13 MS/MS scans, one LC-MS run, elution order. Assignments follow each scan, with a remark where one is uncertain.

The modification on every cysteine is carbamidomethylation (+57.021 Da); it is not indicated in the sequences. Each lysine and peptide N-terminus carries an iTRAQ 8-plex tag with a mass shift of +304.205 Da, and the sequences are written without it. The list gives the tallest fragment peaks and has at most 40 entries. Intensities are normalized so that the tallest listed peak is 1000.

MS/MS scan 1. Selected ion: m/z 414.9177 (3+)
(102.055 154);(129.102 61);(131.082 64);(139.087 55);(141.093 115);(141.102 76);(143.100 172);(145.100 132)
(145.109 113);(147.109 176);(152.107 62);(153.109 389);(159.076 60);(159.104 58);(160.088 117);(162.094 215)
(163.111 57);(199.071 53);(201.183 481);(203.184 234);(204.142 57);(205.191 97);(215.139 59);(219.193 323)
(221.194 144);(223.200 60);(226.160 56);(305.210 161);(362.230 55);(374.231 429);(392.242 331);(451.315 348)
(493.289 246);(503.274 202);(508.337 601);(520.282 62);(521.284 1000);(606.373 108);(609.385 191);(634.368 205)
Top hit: unknown

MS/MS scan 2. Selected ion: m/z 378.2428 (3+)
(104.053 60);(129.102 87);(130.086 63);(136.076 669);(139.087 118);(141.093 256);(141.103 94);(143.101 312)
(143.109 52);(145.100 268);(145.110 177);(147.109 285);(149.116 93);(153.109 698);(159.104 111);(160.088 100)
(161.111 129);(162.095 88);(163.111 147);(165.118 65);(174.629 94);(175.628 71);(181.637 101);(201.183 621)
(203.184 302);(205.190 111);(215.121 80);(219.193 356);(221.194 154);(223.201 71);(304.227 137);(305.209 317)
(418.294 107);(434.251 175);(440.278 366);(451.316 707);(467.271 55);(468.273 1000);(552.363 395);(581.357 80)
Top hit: unidentified

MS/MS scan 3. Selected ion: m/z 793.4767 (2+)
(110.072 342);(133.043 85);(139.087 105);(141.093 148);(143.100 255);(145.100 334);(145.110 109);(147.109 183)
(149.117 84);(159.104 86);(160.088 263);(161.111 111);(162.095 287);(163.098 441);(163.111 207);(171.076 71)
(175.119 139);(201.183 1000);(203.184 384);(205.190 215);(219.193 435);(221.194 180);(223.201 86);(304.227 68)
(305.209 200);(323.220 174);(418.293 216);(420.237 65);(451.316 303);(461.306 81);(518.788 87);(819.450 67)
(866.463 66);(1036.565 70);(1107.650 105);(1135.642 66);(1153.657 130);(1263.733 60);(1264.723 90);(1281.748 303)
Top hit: RFEELGVK, 0.55
Peak assignments: 451.316 is y1 +K; 461.306 is b1 +R; 866.463 is b4 +FEE; 1036.565 is b6 +LG; 518.788 is b6^2+; 1135.642 is b7 +V; 305.209 is cleaved tag

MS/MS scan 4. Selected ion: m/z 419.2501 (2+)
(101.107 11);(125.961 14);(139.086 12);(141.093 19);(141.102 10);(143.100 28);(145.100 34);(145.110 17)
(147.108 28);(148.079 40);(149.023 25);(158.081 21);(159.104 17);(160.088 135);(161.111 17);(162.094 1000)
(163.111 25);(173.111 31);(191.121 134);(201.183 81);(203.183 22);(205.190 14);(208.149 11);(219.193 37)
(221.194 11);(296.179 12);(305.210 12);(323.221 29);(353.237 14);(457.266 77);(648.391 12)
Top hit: unidentified

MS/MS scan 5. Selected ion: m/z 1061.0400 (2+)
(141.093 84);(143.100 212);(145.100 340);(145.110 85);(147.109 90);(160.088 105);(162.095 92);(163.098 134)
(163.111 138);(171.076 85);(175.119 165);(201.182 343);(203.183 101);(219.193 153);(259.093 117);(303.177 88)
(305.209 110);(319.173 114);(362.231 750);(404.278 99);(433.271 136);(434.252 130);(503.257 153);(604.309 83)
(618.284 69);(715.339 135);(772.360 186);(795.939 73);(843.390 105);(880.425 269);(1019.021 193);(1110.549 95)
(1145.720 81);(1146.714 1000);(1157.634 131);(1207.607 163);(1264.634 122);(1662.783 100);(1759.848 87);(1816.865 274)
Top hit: no reliable match

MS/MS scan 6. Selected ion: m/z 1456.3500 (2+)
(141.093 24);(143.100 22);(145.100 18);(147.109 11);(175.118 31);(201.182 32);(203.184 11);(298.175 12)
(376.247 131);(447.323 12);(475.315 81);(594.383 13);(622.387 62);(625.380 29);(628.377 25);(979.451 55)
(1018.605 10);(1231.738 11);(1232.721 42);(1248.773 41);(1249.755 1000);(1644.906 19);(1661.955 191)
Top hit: none found

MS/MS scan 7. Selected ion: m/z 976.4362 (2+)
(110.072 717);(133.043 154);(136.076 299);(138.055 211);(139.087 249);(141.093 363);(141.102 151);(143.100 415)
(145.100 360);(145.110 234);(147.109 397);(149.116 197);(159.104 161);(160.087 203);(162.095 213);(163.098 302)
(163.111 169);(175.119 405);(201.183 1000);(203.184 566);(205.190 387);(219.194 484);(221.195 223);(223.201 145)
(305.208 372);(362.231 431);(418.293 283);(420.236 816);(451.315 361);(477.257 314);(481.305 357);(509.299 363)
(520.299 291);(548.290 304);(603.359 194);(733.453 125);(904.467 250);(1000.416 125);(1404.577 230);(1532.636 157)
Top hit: DGAPFCPECYFER, 0.60
Peak assignments: 175.119 is y1 +R; 1000.416 is y7; 1404.577 is y10 +PFC; 1532.636 is y12 +GA; 420.236 is b1 +D; 477.257 is b2 +G; 548.290 is b3 +A; 520.299 is a3; 133.043 is imm(C(cam)); 136.076 is imm(Y)

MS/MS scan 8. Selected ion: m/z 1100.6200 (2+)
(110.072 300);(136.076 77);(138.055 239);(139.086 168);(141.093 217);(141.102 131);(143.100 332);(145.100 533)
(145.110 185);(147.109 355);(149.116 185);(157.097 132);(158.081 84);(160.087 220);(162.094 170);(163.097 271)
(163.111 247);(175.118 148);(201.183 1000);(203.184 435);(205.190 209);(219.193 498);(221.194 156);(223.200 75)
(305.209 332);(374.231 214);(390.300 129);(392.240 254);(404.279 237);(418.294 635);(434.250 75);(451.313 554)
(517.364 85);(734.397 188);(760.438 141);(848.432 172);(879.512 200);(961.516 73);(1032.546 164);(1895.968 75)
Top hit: SINDNIAIFTEVQK, 0.85
Formula: C84[13C]14H162N24[15N]2O30
Explained intensity: 18%
Backbone bonds with an ion: 6 of 13
Order taken from the database: I2-D4, I8-Q13
Peak assignments: 451.313 is y1 +K; 392.240 is b1 +S; 734.397 is b4 +IND; 848.432 is b5 +N; 961.516 is b6 +I; 1032.546 is b7 +A; 305.209 is cleaved tag

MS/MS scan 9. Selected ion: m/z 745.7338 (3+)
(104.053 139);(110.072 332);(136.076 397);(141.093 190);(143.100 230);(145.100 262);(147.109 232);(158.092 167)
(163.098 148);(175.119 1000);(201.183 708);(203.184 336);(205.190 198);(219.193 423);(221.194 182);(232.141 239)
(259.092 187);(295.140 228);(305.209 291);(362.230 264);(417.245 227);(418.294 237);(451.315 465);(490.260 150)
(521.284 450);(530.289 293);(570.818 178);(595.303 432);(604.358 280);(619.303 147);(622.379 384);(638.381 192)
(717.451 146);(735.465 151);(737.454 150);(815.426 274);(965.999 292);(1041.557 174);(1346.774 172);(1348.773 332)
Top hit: GIEILTDMSRPVELSDR, 0.95
Formula: C88[13C]7H163N26[15N]O32S
Explained intensity: 27%
Backbone bonds with an ion: 8 of 16
Order taken from the database: I2-E3, L5-D7, M8-R10, P11-V12, L14-D16
Peak assignments: 175.119 is y1 +R; 490.260 is y4 +LSD; 619.303 is y5 +E; 815.426 is y7 +PV; 595.303 is y10^2+ +MSR; 362.230 is b1 +G; 604.358 is b3 +IE; 717.451 is b4 +I; 158.092 is y1-NH3; 104.053 is imm(M)

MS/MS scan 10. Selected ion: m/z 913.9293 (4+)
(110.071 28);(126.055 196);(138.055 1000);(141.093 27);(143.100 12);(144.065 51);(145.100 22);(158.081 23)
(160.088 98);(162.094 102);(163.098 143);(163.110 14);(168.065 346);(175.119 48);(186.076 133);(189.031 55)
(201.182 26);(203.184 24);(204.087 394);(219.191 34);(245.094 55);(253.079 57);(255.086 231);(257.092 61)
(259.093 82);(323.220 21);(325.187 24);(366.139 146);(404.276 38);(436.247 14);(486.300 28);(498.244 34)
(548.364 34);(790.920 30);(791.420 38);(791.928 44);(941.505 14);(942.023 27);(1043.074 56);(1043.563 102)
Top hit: unknown

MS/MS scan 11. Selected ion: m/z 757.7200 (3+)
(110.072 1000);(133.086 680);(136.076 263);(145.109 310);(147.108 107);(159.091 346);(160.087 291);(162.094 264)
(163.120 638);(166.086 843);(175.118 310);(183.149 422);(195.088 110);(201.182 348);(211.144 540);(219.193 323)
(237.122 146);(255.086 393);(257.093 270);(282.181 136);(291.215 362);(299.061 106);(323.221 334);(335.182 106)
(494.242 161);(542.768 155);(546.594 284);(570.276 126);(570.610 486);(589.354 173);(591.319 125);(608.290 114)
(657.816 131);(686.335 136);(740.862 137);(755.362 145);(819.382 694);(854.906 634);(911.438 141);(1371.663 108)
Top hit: none found

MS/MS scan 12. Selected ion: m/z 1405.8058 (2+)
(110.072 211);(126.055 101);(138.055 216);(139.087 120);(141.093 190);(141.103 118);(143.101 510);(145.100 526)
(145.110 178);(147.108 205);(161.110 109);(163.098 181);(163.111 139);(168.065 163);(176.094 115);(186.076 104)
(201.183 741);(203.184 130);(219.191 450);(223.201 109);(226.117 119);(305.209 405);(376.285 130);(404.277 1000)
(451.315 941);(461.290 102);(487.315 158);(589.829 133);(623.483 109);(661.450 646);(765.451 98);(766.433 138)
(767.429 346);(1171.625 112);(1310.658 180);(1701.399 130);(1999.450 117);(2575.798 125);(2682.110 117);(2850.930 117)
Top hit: none found

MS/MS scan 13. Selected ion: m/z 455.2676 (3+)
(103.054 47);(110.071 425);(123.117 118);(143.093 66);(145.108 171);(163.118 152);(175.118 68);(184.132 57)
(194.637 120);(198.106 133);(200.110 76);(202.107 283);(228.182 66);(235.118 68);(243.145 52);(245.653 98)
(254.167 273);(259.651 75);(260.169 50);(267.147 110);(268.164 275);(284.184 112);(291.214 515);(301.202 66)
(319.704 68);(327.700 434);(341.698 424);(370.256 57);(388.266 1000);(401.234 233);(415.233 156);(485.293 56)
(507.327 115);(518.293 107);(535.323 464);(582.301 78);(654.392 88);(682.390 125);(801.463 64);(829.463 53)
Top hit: MVFHLRTR, 0.25
Peak assignments: 175.118 is y1 +R; 829.463 is y6; 535.323 is b2 +MV; 682.390 is b3 +F; 507.327 is a2; 654.392 is a3; 110.071 is imm(H)

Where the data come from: Derived from Homo sapiens. Sample details: material: uterosacral ligament connective tissue. Digestion of the proteins employed trypsin. Acquisition instrument: Q Exactive.